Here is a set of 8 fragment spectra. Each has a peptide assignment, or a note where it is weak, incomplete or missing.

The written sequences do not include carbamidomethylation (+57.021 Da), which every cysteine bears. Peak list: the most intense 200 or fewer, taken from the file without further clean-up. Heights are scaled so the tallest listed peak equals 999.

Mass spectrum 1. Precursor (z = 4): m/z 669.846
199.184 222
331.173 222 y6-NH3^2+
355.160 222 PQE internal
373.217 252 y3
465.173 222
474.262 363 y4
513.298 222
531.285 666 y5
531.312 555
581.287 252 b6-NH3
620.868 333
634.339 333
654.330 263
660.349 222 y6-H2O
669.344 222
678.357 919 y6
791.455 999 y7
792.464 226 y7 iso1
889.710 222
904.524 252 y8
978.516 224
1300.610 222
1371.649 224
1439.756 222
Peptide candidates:
1. TQTAPVATPQELADYDAIIFGTPTR (90%)
Elemental formula: C119H186N30O40
Explained intensity: 57%
Neutral mass: 2675.355 Da

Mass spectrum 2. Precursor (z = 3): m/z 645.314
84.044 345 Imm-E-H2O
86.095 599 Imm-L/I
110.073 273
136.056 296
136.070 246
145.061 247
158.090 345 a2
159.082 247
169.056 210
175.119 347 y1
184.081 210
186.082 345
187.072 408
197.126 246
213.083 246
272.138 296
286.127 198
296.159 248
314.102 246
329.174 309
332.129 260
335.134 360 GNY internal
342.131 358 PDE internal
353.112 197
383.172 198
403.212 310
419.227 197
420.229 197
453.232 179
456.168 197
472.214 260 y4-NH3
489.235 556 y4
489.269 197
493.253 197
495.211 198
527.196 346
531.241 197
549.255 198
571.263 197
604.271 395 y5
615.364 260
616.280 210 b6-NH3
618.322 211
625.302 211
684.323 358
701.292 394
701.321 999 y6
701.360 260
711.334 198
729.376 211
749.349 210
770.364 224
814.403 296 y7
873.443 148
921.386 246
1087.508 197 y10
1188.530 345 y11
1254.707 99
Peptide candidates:
1. NAIGNYITSGELPDENAR (90%)
Elemental formula: C81H128N24O31
Explained intensity: 35%
Neutral mass: 1932.920 Da

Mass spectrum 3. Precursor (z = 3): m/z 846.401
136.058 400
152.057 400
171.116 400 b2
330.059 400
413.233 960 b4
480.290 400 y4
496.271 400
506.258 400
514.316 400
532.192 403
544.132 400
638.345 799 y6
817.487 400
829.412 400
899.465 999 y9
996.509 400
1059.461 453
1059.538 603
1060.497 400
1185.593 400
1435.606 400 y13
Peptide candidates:
1. GLELLTFAEQDTCCGFGGTFSVK (90%)
Elemental formula: C111H169N27O37S2
Explained intensity: 39%
Neutral mass: 2536.181 Da

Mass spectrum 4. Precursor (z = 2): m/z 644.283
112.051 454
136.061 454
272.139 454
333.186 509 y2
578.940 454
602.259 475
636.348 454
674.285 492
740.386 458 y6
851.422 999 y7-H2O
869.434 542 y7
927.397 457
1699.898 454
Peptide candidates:
1. SDSEENVGHWK (90%)
Elemental formula: C54H78N16O21
Explained intensity: 38%
Neutral mass: 1286.551 Da

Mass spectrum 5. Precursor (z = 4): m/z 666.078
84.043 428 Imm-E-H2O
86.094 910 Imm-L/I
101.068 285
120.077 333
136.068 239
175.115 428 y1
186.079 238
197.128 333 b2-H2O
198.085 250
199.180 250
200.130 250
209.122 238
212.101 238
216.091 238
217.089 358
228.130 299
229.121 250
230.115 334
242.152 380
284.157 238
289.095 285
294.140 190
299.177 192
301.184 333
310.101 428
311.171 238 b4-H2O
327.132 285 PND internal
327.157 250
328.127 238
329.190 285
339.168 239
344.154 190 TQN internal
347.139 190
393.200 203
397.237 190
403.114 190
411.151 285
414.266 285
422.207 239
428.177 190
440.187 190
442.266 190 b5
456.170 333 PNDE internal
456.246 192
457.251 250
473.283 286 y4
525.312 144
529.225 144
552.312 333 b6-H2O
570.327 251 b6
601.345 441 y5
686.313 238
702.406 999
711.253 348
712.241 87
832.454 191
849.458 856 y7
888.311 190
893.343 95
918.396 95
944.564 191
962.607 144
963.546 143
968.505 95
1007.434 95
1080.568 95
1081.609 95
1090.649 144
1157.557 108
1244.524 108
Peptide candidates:
1. LTGGLQLPNDETGDCQLFTQNLAR (90%)
Elemental formula: C112H181N33O40S
Explained intensity: 30%
Neutral mass: 2660.283 Da

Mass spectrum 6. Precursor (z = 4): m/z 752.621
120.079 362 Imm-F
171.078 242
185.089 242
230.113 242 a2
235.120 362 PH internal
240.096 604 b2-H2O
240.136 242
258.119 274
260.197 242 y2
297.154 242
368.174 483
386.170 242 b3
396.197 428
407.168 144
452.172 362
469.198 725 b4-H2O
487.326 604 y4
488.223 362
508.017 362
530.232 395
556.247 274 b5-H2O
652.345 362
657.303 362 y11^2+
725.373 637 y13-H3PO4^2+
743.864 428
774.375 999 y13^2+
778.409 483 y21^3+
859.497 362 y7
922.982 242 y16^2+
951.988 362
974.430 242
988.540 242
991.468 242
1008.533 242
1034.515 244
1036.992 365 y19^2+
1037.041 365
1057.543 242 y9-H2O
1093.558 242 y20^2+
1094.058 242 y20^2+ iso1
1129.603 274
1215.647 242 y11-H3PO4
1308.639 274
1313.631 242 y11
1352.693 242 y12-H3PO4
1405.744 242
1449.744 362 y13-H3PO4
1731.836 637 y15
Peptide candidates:
1. EQQTSTFLGNGIAIPHGT(+79.97)TDTRDQVLK (45%)
2. EQQTSTFLGNGIAIPHGTT(+79.97)DTRDQVLK (40%)
The fragments leave the site open.
Neutral mass: 3006.455 Da

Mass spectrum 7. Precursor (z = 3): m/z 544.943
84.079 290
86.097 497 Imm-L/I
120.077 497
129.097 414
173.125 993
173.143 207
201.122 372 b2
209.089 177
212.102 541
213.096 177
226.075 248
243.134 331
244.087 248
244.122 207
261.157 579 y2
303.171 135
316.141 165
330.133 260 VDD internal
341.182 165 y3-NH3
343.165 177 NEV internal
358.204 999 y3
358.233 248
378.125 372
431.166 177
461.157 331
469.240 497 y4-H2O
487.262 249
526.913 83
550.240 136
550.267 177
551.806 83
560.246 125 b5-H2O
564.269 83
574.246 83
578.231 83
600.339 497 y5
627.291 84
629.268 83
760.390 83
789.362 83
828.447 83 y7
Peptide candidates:
1. TVDDFINEVIEPNK (90%)
Elemental formula: C72H113N17O26
Explained intensity: 38%
Neutral mass: 1631.807 Da

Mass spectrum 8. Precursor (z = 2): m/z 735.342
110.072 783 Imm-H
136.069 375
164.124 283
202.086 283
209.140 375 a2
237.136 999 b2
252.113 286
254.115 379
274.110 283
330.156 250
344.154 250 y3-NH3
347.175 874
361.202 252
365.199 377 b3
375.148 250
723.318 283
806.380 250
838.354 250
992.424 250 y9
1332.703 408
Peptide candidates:
1. HVQLSGEGWDADR (90%)
Elemental formula: C62H92N20O22
Explained intensity: 39%
Neutral mass: 1468.669 Da

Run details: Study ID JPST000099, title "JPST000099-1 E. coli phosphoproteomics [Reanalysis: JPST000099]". Taxonomy: Escherichia coli. The protease used was trypsin. Spectrometer: TripleTOF 5600.